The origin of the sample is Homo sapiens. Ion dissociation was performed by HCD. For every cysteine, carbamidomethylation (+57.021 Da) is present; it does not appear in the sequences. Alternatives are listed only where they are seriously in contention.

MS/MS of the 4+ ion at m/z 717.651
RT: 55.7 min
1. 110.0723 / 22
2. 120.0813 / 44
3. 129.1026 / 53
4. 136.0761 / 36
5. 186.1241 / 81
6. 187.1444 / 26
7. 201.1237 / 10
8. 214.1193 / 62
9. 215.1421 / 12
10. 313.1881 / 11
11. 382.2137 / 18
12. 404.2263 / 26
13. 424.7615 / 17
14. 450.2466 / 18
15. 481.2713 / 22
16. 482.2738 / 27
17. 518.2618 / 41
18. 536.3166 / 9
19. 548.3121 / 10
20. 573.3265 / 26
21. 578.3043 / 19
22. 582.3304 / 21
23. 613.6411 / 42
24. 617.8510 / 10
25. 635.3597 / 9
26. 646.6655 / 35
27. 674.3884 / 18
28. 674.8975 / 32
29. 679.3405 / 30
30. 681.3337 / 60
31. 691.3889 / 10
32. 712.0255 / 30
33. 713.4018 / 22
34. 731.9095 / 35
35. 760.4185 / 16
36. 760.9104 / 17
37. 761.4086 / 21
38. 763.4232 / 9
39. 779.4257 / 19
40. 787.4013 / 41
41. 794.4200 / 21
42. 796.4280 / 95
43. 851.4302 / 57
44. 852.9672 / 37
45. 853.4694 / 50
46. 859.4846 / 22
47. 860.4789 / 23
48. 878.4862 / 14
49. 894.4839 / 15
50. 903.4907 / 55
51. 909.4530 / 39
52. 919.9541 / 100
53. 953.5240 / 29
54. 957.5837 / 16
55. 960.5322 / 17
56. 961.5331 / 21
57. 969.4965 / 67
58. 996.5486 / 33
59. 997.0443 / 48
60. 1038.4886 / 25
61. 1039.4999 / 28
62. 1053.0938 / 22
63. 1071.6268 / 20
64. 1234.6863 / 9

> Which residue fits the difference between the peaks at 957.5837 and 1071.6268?
Spacing 114.0431 -> asparagine (N), residue mass 114.0429.

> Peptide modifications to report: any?
None to report.

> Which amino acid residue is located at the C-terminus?
Glutamine, written Q.

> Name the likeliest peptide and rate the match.
GKNVVHQLSVTLEDLYNGATRKLALQ, near certain

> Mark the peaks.
Imm-H 110.0723 | Imm-Y 136.0761 | b2 186.1241 | y3-H2O 313.1881 | b7++ 382.2137 | internal NVVH 450.2466 | b5-NH3 481.2713 | b9++ 482.2738 | y10++ 536.3166 | b11-H2O++ 573.3265 | b11++ 582.3304 | y11++ 617.8510 | b6 635.3597 | y12++ 674.3884 | prec-NH3++++ 713.4018 | y13++ 731.9095 | b14++ 760.9104 | b14++ M+1 761.4086 | b7 763.4232 | y14++ 796.4280 | y15++ 852.9672 | y15++ M+1 853.4694 | b8-NH3 859.4846 | y16-H2O++ 894.4839 | y16++ 903.4907 | y9 957.5837 | y18++ 996.5486 | y18++ M+1 997.0443 | y19++ 1053.0938 | y10 1071.6268 | y11 1234.6863